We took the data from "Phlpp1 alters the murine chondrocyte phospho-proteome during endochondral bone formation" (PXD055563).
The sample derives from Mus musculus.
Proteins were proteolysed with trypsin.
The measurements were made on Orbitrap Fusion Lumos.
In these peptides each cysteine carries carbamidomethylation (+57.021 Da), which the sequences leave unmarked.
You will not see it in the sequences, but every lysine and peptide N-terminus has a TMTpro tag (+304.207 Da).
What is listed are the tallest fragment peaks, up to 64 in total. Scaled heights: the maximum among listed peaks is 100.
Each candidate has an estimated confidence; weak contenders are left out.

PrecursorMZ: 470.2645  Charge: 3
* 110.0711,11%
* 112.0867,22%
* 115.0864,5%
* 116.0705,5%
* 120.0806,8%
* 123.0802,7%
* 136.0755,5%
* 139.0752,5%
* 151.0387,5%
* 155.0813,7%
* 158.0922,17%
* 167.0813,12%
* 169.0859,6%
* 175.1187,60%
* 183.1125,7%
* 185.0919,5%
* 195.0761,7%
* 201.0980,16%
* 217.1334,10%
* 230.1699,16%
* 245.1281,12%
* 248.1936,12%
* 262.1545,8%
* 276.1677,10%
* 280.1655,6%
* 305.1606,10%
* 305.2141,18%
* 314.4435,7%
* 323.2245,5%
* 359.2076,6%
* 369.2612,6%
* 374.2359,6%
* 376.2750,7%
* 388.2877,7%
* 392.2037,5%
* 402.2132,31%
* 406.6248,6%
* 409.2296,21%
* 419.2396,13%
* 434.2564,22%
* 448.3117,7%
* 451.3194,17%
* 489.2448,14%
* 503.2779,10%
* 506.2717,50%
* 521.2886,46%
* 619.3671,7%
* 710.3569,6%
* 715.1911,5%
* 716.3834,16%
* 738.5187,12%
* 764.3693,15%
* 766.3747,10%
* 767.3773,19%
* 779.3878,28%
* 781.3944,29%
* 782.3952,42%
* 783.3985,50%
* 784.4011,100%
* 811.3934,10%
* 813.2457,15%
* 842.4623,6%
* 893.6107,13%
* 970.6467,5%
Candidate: SENELILMR
Est. probability: 95%
Mods: only the fixed ones | Error: +0.0 ppm | Share of listed intensity explained: 24% | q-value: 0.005
What each peak is:
| m/z | ion |
|---|---|
| 112.0867 | imm(R-NH3) |
| 158.0922 | y1-NH3 |
| 175.1187 | y1 |
| 305.2141 | whole tag |
| 402.2132 | y3-NH3 |
| 419.2396 | y3 |
| 503.2779 | b2-H2O |
| 521.2886 | b2 |
| 764.3693 | b4 |